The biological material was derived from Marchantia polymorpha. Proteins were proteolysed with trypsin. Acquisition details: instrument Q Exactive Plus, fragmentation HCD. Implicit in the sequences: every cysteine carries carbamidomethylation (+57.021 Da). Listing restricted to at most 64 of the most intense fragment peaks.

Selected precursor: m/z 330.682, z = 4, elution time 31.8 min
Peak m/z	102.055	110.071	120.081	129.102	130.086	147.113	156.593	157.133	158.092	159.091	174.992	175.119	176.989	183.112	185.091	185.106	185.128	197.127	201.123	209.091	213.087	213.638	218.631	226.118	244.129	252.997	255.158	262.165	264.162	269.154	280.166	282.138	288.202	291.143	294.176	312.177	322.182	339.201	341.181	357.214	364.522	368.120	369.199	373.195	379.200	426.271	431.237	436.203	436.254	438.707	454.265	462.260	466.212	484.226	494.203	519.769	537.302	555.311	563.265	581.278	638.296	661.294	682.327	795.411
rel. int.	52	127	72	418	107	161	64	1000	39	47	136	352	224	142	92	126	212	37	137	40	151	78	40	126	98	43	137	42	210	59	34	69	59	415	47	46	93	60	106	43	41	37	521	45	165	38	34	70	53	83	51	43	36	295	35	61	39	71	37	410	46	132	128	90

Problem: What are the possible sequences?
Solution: ALPDKITPDGHR
Est. probability: 99%
Close rivals: none in contention

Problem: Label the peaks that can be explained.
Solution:
157.133,a2
369.199,y3
291.143,y5(2+)
581.278,y5
175.119,y1
484.226,y4
185.128,b2
379.200,y10(3+)
213.087,internal PD
682.327,y6
110.071,Imm-H
185.106,y3(2+)
341.181,internal PDK
244.129,internal DK
185.091,internal PD-CO
795.411,y7
555.311,internal PDKIT
282.138,y5-H2O(2+)
156.593,y2(2+)
519.769,y9(2+)
454.265,internal LPDK
312.177,y2
462.260,y8(2+)
357.214,internal DKI
158.092,y1-NH3
563.265,y5-H2O
466.212,y4-H2O

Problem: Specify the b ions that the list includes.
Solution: b2.

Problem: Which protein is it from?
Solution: Tyrosinase copper-binding domain-containing protein (AXG93_4027s1110, A0A176W5U5), residues 668 to 679; number of other genes with the same peptide: 7.

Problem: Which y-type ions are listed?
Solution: y1, y2, y3, y4, y5, y6, y7, y8, y9 and y10.